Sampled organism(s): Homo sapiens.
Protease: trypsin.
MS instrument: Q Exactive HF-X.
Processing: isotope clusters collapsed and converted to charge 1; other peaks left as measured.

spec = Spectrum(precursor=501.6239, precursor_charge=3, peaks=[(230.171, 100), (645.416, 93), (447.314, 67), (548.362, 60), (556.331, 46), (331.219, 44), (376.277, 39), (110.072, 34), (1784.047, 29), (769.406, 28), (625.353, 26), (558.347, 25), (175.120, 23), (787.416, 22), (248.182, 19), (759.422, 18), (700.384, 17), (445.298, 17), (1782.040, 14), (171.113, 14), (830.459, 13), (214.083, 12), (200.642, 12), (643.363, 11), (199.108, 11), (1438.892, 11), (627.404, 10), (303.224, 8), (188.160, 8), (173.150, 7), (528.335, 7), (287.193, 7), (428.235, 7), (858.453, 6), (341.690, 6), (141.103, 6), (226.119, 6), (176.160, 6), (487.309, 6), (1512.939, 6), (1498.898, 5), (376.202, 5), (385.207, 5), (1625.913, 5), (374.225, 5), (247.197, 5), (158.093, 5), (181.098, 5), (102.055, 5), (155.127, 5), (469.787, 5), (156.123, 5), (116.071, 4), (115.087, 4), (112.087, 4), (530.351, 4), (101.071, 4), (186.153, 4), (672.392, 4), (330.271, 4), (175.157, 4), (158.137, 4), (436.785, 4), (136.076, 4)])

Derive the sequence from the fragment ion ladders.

The precursor sits at m/z 501.6239 with charge 3+, so the neutral mass is 1501.850 Da.

From the C-terminus, the y series, with water plus one proton (19.018) as its origin:
y1 376.277: +357.259 = K(+229.16)
y2 447.314: +71.037 = A
y3 548.362: +101.048 = T
y4 645.416: +97.054 = P
Gap from the last y ion to MH+: 857.44 = a stretch of undetermined residues

From the N-terminus, the b series, with one proton (1.007) as its origin:
b1 331.219: +330.212 = T with the terminal +229.16
b3 556.331: +225.112 = tentatively P + Q, order unknown
b4 643.363: +87.032 = S
b5 700.384: +57.021 = G
b6 787.416: +87.032 = S
b7 858.453: +71.037 = A

Combined: [TMT6plex]-T<gap 225.112>SGSAPTAK[TMT6plex]. These steps give only the mass of each gap.

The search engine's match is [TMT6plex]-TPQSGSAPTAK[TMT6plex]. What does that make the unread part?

PQ weighs 225.111, for the gap of 225.112.
Whole peptide: calculated 1501.851 Da, measured 1501.850.

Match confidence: near certain
Assigned peaks: {"101.07": "immonium Q", "171.11": "int(PT-CO)", "181.10": "int(PT-H2O)", "199.11": "int(PT)", "226.12": "int(PQ)", "230.17": "intact tag", "303.22": "a1", "331.22": "b1", "376.28": "y1", "447.31": "y2", "528.34": "a3", "530.35": "y3-H2O", "548.36": "y3", "556.33": "b3", "625.35": "b4-H2O", "627.40": "y4-H2O", "643.36": "b4", "645.42": "y4", "672.39": "a5", "700.38": "b5", "759.42": "a6", "769.41": "b6-H2O", "787.42": "b6", "830.46": "a7", "858.45": "b7"}